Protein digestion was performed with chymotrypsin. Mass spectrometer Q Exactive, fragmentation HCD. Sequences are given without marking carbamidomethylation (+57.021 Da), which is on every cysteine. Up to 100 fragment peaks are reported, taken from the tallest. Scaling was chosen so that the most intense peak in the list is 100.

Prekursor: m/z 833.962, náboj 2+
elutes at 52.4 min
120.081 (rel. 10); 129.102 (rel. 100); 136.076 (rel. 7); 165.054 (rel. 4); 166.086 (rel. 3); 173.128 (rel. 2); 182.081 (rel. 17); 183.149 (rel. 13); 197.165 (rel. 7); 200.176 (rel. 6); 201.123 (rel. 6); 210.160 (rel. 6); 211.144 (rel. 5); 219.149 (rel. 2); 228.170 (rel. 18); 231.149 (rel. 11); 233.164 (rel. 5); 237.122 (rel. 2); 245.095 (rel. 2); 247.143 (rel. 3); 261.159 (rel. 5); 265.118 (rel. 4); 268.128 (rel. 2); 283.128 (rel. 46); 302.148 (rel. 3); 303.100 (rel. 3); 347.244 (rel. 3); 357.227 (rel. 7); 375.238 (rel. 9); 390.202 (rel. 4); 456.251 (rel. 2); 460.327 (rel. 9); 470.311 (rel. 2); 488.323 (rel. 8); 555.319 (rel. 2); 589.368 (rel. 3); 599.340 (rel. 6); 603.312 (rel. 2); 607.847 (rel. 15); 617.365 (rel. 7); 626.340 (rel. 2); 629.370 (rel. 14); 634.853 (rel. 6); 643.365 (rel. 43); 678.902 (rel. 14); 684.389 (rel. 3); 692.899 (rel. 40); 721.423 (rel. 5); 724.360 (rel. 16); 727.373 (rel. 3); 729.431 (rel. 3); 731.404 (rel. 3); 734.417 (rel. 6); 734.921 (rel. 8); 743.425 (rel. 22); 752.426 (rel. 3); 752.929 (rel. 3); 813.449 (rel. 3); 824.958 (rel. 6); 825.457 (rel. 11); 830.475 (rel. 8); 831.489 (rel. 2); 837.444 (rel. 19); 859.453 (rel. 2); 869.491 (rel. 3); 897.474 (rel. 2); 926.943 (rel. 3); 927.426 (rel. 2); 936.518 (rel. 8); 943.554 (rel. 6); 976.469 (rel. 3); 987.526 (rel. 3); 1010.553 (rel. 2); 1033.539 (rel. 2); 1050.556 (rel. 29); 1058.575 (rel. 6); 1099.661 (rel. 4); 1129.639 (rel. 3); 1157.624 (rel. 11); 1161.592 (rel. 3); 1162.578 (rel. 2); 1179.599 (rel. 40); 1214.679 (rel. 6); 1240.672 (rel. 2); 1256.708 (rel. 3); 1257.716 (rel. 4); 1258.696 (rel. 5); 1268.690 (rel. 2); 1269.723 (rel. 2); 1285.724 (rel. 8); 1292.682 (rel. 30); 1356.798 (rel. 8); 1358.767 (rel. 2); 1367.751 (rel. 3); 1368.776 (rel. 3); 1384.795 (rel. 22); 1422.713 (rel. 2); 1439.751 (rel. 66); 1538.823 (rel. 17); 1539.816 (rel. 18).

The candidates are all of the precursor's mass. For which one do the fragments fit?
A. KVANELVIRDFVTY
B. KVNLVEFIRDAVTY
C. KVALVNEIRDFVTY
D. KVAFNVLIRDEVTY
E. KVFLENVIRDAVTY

The answer is E, KVFLENVIRDAVTY. Matched b and y ions stand at 10 for A, 17 for B, 10 for C, 10 for D and 25 for E.

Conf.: 99%
Ion assignments: {"y12": 1439.751, "y2": 283.128, "b11(2+)": 643.365, "y10": 1179.599, "b12(2+)": 692.899, "y11": 1292.682, "y9": 1050.556, "b12": 1384.795, "b13(2+)": 743.425, "y7": 837.444, "y13+i": 1539.816, "b2": 228.170, "y13": 1538.823, "y1": 182.081, "y6": 724.360, "b10(2+)": 607.847, "precursor-H2O(2+)+i": 825.457, "immonium F": 120.081, "b3": 375.238, "a4": 460.327, "b13-H2O(2+)+i": 734.921, "y8": 936.518, "b11": 1285.724, "b7": 830.475, "a12": 1356.798, "b4": 488.323, "b5": 617.365, "b3-H2O": 357.227, "immonium Y": 136.076, "a2": 200.176, "b13-H2O(2+)": 734.417, "b10-NH3(2+)": 599.340, "b8": 943.554, "precursor-H2O(2+)": 824.958, "b11-NH3(2+)": 634.853, "b2-H2O": 210.160, "b10": 1214.679, "VT internal": 201.123, "FL internal": 261.159, "FL-CO internal": 233.164, "b2-NH3": 211.144, "y2-H2O": 265.118, "b9": 1099.661, "FLE internal": 390.202, "b12-NH3(2+)": 684.389, "a3": 347.244, "y10-H2O": 1161.592, "VF internal": 247.143, "a5": 589.368, "b6": 731.404, "b7-NH3": 813.449, "y10-NH3": 1162.578, "VF-CO internal": 219.149, "y9-NH3": 1033.539, "b4-H2O": 470.311, "VT-CO internal": 173.128, "b11-NH3": 1268.690, "y12-NH3": 1422.713}